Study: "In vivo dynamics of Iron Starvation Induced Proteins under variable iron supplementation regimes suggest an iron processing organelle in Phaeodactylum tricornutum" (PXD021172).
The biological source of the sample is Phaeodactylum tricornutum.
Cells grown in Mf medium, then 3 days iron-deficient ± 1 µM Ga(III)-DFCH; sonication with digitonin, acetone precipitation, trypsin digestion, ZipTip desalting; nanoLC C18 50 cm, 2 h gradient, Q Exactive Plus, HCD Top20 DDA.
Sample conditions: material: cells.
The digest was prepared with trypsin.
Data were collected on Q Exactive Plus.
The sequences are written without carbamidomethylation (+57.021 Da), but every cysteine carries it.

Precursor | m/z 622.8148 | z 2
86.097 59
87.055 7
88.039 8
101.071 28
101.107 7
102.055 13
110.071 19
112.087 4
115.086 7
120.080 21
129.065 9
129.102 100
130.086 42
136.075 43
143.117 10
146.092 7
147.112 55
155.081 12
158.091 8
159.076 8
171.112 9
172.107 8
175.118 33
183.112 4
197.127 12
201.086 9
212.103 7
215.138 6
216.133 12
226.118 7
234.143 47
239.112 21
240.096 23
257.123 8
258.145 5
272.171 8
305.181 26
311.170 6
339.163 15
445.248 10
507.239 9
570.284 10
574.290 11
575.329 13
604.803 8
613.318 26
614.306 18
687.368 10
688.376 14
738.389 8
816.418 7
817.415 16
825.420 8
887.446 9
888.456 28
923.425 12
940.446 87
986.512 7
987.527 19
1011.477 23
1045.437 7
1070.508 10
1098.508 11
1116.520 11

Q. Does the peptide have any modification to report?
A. None to report.

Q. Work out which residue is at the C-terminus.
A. Lysine (K)

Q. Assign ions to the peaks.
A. 147.112 -> y1 +K; 234.143 -> y2 +S; 305.181 -> y3 +A; 507.239 -> y5 +SD; 575.329 -> b5; 738.389 -> b6 +Y; 825.420 -> b7 +S; 940.446 -> b8 +D; 1011.477 -> b9 +A; 1098.508 -> b10 +S; 129.102 -> y1-H2O; 130.086 -> y1-NH3; 216.133 -> y2-H2O; 1070.508 -> y10-H2O; 923.425 -> b8-NH3; 614.306 -> p-NH3++; 159.076 -> internal GT; 86.097 -> Imm-L/I; 88.039 -> Imm-D; 101.107 -> Imm-K; 112.087 -> Imm-R-NH3; 120.080 -> Imm-F; 136.075 -> Imm-Y

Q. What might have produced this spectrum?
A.
  RLFGTYSDASK | very high, 99%

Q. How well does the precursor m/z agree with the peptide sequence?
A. theoretical_mz=622.8171; error=-3.7 ppm.

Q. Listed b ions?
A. b5, b6, b7, b8, b9 and b10.

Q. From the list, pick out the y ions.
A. y1, y2, y3 and y5.